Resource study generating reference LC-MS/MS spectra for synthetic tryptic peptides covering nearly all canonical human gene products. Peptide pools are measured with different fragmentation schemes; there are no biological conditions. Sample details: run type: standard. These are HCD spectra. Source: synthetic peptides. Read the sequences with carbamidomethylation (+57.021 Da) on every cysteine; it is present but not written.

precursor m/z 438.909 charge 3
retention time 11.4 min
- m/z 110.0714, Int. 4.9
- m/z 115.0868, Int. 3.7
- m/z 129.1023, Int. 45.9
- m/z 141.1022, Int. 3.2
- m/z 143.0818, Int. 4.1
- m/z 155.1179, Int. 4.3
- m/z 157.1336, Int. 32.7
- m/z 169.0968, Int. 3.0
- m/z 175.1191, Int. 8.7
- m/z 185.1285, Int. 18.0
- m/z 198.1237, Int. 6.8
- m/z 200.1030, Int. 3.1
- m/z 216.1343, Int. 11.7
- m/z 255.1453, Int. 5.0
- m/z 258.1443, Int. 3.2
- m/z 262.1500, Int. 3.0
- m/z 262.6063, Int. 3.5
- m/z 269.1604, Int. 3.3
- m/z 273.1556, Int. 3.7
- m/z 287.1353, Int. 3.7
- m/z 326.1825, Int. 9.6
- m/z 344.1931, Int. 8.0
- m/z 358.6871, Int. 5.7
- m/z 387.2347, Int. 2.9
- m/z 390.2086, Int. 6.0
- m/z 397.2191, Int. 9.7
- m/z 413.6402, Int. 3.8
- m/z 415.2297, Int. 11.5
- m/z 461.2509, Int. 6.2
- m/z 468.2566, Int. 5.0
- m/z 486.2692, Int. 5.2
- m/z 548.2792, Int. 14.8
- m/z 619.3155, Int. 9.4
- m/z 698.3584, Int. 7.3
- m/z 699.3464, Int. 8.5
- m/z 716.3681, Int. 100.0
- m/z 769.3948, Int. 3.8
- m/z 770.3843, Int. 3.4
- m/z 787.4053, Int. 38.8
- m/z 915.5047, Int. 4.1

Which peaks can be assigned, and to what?
y1 (175.1191), y2 (262.1500), y3 (390.2086), y4 (461.2509), y5 (548.2792), y6 (619.3155), y7 (716.3681), y7++ (358.6871), y8 (787.4053), y9 (915.5047), b2 (185.1285), y7-H2O (698.3584), y7-NH3 (699.3464), y8-H2O (769.3948), y8-NH3 (770.3843), a2 (157.1336), internal-AA-CO (115.0868), internal-AP-CO (141.1022), internal-AA (143.0818), internal-AP (169.0968), internal-SK-H2O (198.1237), internal-AQ (200.1030), internal-SK (216.1343), internal-GSK-H2O (255.1453), internal-GSK (273.1556), internal-SAQ (287.1353), internal-AGSK (344.1931)

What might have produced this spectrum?
LAAGSKAPASAQSR
How sure: secure